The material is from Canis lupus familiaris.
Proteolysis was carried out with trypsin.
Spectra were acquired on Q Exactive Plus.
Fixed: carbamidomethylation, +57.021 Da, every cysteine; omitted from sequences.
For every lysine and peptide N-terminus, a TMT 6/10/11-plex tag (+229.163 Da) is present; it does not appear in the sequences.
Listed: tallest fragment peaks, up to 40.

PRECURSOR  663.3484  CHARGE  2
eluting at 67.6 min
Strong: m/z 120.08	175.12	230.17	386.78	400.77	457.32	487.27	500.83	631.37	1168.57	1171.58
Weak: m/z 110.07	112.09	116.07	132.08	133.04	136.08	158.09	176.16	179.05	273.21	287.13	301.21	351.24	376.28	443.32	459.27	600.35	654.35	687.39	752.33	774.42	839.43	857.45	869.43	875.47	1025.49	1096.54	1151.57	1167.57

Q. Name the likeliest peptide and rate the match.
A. AGEISSTFER
Conf.: 0.99

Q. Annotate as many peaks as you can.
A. 112.09 (immonium R-NH3), 120.08 (immonium F), 158.09 (y(1)-NH3), 175.12 (y(1)), 230.17 (tag ion), 273.21 (a(1)), 287.13 (y(2)-NH3), 301.21 (b(1)), 459.27 (a(3)), 487.27 (b(3)), 600.35 (b(4)), 654.35 (precursor-H2O 2+), 687.39 (b(5)), 774.42 (b(6)), 839.43 (y(7)), 857.45 (b(7)-H2O), 875.47 (b(7)), 1025.49 (y(9)), 1151.57 (b(9))

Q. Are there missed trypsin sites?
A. It has none.

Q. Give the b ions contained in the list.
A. b1, b3, b4, b5, b6, b7 and b9.